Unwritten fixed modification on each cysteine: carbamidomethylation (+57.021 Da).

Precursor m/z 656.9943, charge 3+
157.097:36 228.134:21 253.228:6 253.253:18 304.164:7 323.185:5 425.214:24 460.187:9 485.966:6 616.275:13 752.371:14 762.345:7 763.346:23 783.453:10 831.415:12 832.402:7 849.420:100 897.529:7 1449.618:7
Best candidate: (carb)-LAMQEFMLLPTGASNFR, 40%
Ion assignments: b1 = 157.097; b2 = 228.134; y8^2+ = 425.214; internal AMQE = 460.187; b5 = 616.275; y7 = 752.371; b6 = 763.346; y8-H2O = 831.415; y8-NH3 = 832.402; y8 = 849.420

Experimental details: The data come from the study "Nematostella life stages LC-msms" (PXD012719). The sample is from Nematostella vectensis. The protein sample was treated with trypsin for digestion. Acquisition: HCD on Q Exactive.